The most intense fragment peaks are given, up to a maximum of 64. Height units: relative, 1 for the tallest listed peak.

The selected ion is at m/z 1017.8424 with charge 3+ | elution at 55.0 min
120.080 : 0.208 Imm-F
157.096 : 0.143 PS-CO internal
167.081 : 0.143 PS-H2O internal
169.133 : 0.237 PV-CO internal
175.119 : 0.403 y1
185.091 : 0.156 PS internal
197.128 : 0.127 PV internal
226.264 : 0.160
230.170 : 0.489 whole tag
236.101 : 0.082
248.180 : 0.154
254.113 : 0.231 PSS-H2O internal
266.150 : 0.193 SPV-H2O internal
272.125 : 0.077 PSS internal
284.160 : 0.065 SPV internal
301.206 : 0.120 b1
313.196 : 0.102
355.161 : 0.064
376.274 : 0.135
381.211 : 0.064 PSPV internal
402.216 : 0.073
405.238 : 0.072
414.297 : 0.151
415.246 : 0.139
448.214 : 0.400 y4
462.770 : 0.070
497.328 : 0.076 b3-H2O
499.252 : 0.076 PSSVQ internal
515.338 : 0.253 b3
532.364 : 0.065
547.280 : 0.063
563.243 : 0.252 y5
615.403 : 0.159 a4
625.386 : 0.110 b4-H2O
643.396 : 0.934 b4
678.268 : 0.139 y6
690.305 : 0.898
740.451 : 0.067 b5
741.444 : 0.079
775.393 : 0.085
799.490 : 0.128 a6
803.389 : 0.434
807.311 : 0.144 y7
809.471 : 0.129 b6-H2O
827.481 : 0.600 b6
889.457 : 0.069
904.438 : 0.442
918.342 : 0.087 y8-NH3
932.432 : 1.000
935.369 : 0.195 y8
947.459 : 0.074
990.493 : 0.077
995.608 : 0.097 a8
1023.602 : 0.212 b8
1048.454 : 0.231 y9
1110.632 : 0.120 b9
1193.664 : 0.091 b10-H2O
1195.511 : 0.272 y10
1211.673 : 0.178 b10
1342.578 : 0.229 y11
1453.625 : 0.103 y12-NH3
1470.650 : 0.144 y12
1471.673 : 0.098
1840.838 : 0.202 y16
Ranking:
1) [TMT6plex]-ALTQPSPVSTPSSVQFFLQEDDSADR: 99%
Modified residues: a TMT 6/10/11-plex tag on the N-terminus
Formula: C130[13C]4H208N33[15N]O47
Calculated mass: 3050.5036 Da
Intensity explained: 64%
Backbone bonds with an ion: 18 of 25
Observed mass: 3050.505 Da
Residues the ladder does not order: L2-T3, P7-V8, P11-V14, S23-D25

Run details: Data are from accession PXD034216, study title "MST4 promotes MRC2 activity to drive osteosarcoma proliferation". The specimen is from Homo sapiens. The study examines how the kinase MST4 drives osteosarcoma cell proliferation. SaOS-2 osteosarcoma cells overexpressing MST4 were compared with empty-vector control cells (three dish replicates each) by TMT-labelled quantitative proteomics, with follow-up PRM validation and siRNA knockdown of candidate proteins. The digest was prepared with trypsin. Spectra were recorded on Orbitrap Fusion using HCD fragmentation.